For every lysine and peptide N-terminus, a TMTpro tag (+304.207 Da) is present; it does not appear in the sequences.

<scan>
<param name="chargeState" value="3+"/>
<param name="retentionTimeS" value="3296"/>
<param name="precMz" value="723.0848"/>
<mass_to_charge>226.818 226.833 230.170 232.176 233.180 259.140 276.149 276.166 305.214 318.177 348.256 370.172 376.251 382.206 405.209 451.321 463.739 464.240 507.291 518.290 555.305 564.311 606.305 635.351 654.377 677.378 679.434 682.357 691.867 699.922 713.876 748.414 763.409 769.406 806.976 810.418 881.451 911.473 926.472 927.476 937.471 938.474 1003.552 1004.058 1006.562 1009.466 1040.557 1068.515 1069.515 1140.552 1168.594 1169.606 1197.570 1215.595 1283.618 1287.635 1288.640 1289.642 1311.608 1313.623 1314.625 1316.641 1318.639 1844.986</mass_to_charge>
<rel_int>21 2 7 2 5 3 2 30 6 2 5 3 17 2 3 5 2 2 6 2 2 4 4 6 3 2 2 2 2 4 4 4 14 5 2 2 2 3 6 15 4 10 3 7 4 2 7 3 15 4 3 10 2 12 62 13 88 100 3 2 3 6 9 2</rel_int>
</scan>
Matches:
1. SYVDGTEKLDK, probability 0.90
Mods: only the fixed ones
Elemental formula: C78[13C]21H162N16[15N]6O30
Calculated monoisotopic mass: 2166.2354 Da
Precursor error: -1.3 ppm
Intensity explained: 7%
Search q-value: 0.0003
Labelled peaks:
305.21 → cleaved tag
451.32 → y1
555.31 → b2
654.38 → b3
679.43 → y3
699.92 → y7²⁺
769.41 → b4
806.98 → y9²⁺
927.48 → b6
Another precursor seems to contribute: AMGAQYLETR (2+), giving y2 276.17, y3 405.21, b2 507.29, y4 518.29, b3 564.31, b4 635.35, b5 763.41, b6 926.47, y8 937.47, y9 1068.52, b8 1168.59

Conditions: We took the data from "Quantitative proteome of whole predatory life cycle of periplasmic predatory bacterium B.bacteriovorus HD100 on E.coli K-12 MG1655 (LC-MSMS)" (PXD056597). The sample is from Bdellovibrio bacteriovorus HD100. Experimental condition: strain: HD100 and K-12 MG1655; material: cell pellet; genotype: wild type; medium: Ca/HEPES buffer. Protease used: trypsin. Data acquired on Orbitrap Fusion Lumos.